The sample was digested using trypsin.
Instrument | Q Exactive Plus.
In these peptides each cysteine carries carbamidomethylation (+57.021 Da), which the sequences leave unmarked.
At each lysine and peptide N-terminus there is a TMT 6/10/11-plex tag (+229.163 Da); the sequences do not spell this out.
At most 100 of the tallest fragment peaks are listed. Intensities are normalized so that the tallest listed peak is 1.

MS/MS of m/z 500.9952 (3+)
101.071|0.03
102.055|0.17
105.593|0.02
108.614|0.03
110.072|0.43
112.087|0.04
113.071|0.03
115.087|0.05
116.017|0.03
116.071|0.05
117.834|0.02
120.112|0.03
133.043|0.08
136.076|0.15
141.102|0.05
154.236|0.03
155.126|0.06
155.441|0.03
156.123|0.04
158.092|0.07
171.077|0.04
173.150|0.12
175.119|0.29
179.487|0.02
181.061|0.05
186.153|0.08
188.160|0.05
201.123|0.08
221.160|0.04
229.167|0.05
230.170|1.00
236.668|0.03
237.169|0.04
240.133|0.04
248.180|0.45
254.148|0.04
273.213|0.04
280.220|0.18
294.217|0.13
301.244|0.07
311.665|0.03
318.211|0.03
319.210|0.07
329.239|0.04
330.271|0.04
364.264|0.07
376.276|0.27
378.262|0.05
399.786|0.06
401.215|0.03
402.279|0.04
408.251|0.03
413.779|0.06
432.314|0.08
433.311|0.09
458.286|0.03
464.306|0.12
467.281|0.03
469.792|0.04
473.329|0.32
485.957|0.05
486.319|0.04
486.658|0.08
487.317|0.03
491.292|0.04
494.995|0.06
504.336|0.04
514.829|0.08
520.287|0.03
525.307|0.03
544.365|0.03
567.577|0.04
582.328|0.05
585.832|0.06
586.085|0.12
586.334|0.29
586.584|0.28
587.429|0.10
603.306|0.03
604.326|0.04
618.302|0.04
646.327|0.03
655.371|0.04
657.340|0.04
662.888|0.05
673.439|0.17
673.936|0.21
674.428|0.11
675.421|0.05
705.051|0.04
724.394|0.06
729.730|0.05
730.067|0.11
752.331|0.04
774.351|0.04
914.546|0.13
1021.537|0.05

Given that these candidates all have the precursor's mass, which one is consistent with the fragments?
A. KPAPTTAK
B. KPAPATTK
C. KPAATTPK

C fits best. Matched fragment ions of the b and y series: 5 for A, 5 for B and 11 for C.

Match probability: 98%
Assignments: y1 at 376.276 | y2 at 473.329 | y2++ at 237.169 | y4 at 675.421 | y7 at 914.546 | b1 at 587.429 | b1++ at 294.217 | b3++ at 378.262 | b4++ at 413.779 | b5++ at 464.306 | b6++ at 514.829 | p-H2O+++ at 494.995 | tag ion at 230.170